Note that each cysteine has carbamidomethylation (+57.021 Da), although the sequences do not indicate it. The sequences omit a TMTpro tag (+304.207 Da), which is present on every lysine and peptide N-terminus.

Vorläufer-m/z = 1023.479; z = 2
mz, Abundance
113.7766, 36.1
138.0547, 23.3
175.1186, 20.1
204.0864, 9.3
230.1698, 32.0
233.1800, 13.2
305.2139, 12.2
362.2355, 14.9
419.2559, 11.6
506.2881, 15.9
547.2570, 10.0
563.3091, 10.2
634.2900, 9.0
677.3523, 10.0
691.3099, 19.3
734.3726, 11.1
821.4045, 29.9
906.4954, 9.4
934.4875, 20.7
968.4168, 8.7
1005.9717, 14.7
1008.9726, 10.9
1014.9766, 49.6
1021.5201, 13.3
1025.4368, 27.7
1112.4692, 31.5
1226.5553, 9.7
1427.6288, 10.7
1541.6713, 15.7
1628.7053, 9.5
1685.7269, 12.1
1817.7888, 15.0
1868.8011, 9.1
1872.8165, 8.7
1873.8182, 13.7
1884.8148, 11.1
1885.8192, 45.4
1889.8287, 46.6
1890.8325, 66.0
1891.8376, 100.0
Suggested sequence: GGSGGGGSISGGGYGSGGGSGGR [99%]
Explained intensity: 34%
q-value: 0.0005
Protein's organism: Homo sapiens
Precursor neutral mass: 2044.943 Da
Residues whose order the peaks leave open: G12-Y14, G17-G22
Annotated peaks: 175.1186 = y1, 305.2139 = whole tag, 362.2355 = b1, 419.2559 = b2, 506.2881 = b3, 547.2570 = y7, 563.3091 = b4, 634.2900 = y8, 677.3523 = b6, 691.3099 = y9, 734.3726 = b7, 821.4045 = b8, 906.4954 = a9, 934.4875 = b9, 968.4168 = y12, 1021.5201 = b10, 1025.4368 = y13, 1112.4692 = y14

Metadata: The sample material stems from Homo sapiens. The proteins underwent trypsin digestion. Instrument = Orbitrap Exploris 480; fragmentation = HCD.